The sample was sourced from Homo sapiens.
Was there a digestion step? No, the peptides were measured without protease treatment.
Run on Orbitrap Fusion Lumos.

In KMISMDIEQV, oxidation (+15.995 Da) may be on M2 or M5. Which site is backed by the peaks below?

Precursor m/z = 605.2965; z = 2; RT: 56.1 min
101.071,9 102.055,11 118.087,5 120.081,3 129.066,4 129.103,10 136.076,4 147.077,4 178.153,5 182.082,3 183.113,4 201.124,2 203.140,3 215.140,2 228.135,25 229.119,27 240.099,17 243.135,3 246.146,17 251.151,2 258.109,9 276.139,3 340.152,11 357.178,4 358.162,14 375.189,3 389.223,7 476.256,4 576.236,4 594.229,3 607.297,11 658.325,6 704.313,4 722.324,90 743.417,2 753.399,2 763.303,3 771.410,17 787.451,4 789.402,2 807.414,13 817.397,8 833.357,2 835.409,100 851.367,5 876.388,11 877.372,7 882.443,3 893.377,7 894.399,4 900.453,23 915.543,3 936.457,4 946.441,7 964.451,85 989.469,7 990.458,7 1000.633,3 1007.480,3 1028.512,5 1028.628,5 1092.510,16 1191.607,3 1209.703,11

Evidence: b2 at 276.139, b3 at 389.223 and b4 at 476.256. Fits M2. Does not fit M5. The site is M2: KM[Oxidation]ISMDIEQV.

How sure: 0.99
Explained peaks:
m/z 835.409: b7
m/z 722.324: b6
m/z 964.451: b8
m/z 229.119: y2-17
m/z 228.135: y2-18
m/z 900.453: b8-64
m/z 240.099: int EQ-18
m/z 771.410: b7-64
m/z 246.146: y2
m/z 1092.510: b9
m/z 358.162: y3-17
m/z 807.414: a7
m/z 607.297: b5
m/z 102.055: Imm-E
m/z 101.071: Imm-Q
m/z 258.109: int EQ
m/z 817.397: b7-18
m/z 389.223: b3
m/z 946.441: b8-18
m/z 658.325: b6-64
m/z 1028.512: b9-64
m/z 118.087: y1
m/z 936.457: a8
m/z 476.256: b4
m/z 183.113: int IS-18
m/z 357.178: y3-18
m/z 704.313: b6-18
m/z 276.139: b2
m/z 375.189: y3
m/z 243.135: int IE
m/z 215.140: int IE-28
m/z 201.124: int IS